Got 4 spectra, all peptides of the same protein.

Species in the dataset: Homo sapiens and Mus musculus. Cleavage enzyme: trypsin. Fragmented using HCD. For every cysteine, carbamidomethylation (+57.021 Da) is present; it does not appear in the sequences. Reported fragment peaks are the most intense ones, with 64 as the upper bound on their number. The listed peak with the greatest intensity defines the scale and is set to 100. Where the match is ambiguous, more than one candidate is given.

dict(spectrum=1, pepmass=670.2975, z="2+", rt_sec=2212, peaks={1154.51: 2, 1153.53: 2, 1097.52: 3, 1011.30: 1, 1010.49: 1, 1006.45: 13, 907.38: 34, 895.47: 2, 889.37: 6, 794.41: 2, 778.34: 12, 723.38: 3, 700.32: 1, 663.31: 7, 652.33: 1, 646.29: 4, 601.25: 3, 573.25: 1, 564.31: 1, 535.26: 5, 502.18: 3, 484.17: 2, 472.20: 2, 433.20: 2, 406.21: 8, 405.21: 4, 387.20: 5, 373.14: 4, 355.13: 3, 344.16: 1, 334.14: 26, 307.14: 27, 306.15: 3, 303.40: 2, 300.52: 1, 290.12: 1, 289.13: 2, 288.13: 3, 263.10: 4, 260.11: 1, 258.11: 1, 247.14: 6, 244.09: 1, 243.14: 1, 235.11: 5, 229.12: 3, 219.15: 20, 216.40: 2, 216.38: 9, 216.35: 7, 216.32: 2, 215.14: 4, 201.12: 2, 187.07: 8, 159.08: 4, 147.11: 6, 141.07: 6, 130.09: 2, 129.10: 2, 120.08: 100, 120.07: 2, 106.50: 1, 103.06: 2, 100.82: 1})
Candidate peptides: {"ADFVEDQEVCK": 0.99}
Peak assignments: 147.11 [y1] | 307.14 [y2] | 406.21 [y3] | 535.26 [y4] | 663.31 [y5] | 778.34 [y6] | 907.38 [y7] | 1006.45 [y8] | 1153.53 [y9] | 187.07 [b2] | 334.14 [b3] | 433.20 [b4] | 129.10 [y1-H2O] | 130.09 [y1-NH3] | 289.13 [y2-H2O] | 290.12 [y2-NH3] | 646.29 [y5-NH3] | 889.37 [y7-H2O] | 159.08 [a2] | 306.15 [a3] | 405.21 [a4] | 201.12 [int VE-CO] | 219.15 [int FV-CO] | 229.12 [int VE] | 235.11 [int DF-CO] | 244.09 [int DQ] | 247.14 [int FV] | 258.11 [int QE] | 260.11 [int VC] | 263.10 [int DF] | 355.13 [int EDQ-H2O] | 373.14 [int EDQ] | 472.20 [int VEDQ] | 502.18 [int EDQE] | 120.08 [Imm-F]

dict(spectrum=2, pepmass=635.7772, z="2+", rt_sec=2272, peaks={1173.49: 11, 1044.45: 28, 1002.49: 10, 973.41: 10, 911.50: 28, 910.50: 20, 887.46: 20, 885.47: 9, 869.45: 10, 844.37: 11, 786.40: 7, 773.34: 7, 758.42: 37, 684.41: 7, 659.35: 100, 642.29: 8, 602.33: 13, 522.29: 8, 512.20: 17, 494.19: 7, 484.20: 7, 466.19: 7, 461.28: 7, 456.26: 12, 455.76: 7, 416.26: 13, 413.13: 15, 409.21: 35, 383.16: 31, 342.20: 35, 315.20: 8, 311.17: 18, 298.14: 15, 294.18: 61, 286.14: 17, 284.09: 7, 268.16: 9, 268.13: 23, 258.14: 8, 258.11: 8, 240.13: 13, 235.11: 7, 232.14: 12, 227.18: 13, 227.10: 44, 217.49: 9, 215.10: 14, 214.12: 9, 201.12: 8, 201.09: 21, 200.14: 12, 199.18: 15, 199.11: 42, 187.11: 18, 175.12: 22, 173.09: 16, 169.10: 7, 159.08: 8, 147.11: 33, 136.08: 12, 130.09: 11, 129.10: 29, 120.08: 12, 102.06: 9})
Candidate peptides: {"PEAEAMCTSFK": 0.99}
Peak assignments: 147.11 [y1] | 294.18 [y2] | 642.29 [y5] | 773.34 [y6] | 844.37 [y7] | 973.41 [y8] | 1044.45 [y9] | 1173.49 [y10] | 227.10 [b2] | 298.14 [b3] | 129.10 [y1-H2O] | 130.09 [y1-NH3] | 199.11 [a2] | 102.06 [Imm-E] | 120.08 [Imm-F]

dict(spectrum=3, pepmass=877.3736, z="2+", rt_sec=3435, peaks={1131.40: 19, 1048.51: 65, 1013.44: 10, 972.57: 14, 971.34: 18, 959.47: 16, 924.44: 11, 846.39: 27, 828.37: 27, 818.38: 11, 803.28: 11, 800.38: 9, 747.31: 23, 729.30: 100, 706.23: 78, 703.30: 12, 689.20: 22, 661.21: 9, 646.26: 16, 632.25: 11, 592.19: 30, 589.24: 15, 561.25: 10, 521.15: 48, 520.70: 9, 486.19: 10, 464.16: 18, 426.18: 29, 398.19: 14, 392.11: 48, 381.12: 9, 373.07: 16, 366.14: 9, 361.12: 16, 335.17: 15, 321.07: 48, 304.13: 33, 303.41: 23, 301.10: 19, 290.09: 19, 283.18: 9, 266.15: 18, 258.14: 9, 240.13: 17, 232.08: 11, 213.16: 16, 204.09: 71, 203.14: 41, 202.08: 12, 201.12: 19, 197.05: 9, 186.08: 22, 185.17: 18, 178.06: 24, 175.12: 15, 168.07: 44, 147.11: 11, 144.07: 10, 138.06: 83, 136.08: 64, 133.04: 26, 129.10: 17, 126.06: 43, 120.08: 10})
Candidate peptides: {"CCAEANPPACYGTVLA": 0.99}
Peak assignments: 203.14 [y2] | 1048.51 [y10] | 321.07 [b2] | 392.11 [b3] | 521.15 [b4] | 592.19 [b5] | 706.23 [b6] | 803.28 [b7] | 1131.40 [b10] | 689.20 [b6-NH3] | 133.04 [a1] | 240.13 [int GTV-H2O] | 258.14 [int GTV] | 266.15 [int PPA] | 361.12 [int CAE] | 381.12 [int CYG] | 426.18 [int PPAC] | 589.24 [int PPACY] | 646.26 [int PPACYG] | 136.08 [Imm-Y]

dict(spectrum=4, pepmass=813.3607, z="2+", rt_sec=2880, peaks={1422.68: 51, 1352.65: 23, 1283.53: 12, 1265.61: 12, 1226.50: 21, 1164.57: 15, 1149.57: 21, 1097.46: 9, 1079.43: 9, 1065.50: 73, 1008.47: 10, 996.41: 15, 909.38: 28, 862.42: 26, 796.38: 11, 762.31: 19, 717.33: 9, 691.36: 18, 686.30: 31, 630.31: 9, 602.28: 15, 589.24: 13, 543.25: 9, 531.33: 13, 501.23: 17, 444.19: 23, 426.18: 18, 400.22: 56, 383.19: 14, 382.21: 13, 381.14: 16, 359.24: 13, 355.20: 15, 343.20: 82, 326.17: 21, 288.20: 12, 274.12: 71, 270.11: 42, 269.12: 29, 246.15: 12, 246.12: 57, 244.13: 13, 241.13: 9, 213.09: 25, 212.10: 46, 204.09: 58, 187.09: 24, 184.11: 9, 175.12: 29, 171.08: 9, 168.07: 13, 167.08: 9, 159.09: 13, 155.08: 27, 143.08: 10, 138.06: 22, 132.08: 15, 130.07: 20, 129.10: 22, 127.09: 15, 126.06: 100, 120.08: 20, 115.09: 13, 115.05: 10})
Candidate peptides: {"AADKDTCFSTEGPNL": 0.99}
Peak assignments: 246.15 [y2] | 343.20 [y3] | 400.22 [y4] | 630.31 [y6] | 717.33 [y7] | 143.08 [b2] | 501.23 [b5] | 602.28 [b6] | 762.31 [b7] | 909.38 [b8] | 996.41 [b9] | 1097.46 [b10] | 1226.50 [b11] | 1283.53 [b12] | 326.17 [y3-NH3] | 382.21 [y4-H2O] | 383.19 [y4-NH3] | 1079.43 [b10-H2O] | 115.09 [a2] | 269.12 [int GPN] | 120.08 [Imm-F]

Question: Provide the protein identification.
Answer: Albumin (Alb, P07724, Mus musculus).

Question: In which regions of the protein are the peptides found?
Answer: PEAEAMCTSFK (142-152), ADFVEDQEVCK (331-341), CCAEANPPACYGTVLA (384-399), AADKDTCFSTEGPNL (585-599).

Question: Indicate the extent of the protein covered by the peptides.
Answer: 9% of the protein: 53 of 608 residues.